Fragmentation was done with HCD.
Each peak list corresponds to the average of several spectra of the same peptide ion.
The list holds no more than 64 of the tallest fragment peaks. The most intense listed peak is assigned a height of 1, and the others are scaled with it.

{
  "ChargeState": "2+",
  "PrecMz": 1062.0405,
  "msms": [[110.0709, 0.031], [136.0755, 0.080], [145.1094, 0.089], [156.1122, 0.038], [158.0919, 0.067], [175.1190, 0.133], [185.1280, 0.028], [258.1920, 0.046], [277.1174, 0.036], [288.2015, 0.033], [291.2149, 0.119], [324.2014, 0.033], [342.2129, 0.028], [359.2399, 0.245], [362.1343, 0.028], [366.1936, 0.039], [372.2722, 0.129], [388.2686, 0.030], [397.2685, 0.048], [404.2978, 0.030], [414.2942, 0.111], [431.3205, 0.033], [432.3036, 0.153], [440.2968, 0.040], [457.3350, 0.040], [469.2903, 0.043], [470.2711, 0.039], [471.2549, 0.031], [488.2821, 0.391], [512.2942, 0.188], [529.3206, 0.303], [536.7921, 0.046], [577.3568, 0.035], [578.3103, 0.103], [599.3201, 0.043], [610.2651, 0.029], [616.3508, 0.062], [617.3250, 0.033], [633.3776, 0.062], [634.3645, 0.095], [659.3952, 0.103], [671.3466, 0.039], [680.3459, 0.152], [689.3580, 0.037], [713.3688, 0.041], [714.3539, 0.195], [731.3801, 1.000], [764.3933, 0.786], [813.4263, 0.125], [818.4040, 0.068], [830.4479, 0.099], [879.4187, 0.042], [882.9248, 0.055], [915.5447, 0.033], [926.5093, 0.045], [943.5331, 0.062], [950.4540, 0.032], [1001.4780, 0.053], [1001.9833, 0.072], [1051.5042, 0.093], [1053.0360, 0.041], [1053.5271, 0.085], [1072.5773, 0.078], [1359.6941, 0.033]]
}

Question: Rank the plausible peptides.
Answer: [iTRAQ4plex]-LRDSDVIETADFEEAIR (99%)

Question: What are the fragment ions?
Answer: 175.12: y1, 288.20: y2, 359.24: y3, 488.28: y4, 617.33: y5, 764.39: y6, 879.42: y7, 950.45: y8, 1051.50: y9, 258.19: b1, 414.29: b2, 529.32: b3, 616.35: b4, 731.38: b5, 830.45: b6, 943.53: b7, 1072.58: b8, 536.79: b8++, 1359.69: b11, 680.35: b11++, 818.40: b13++, 882.92: b14++, 158.09: y1-NH3, 342.21: y3-NH3, 470.27: y4-H2O, 471.25: y4-NH3, 397.27: b2-NH3, 512.29: b3-NH3, 713.37: b5-H2O, 714.35: b5-NH3, 813.43: b6-NH3, 926.51: b7-NH3, 578.31: b9-H2O++, 671.35: b11-H2O++, 915.54: a7, 1053.04: p-H2O++, 1053.53: p-NH3++, 185.13: int. AI, 277.12: int. FE, 145.11: tag ion